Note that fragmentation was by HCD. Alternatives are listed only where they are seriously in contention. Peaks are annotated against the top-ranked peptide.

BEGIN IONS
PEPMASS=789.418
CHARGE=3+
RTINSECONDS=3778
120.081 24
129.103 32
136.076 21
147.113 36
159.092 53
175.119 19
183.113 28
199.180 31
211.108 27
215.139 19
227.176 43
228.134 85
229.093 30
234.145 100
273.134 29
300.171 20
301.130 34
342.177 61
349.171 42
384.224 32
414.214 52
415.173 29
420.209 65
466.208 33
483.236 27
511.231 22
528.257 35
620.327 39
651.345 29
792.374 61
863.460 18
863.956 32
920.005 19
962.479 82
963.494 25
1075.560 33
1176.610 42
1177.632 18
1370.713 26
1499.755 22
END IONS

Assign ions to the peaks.
  147.113 y1
  234.145 y2
  349.171 y3
  420.209 y4
  620.327 y6
  792.374 y8
  962.479 y10
  1075.560 y11
  1176.610 y12
  863.460 y17++
  920.005 y18++
  228.134 b2
  342.177 b3
  528.257 b4
  129.103 y1-H2O
  211.108 b2-NH3
  511.231 b4-NH3
  199.180 internal LL-CO
  215.139 internal TI
  227.176 internal LL
  229.093 internal NN
  273.134 internal NW-CO
  300.171 internal WL
  301.130 internal NW
  414.214 internal NWL
  415.173 internal NNW
  159.092 imm(W)
  863.956 y17++ isotope

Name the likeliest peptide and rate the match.
INNWLLIEGHTIGIGDSIADSK
Confidence: confident, 99%
Competing matches: none found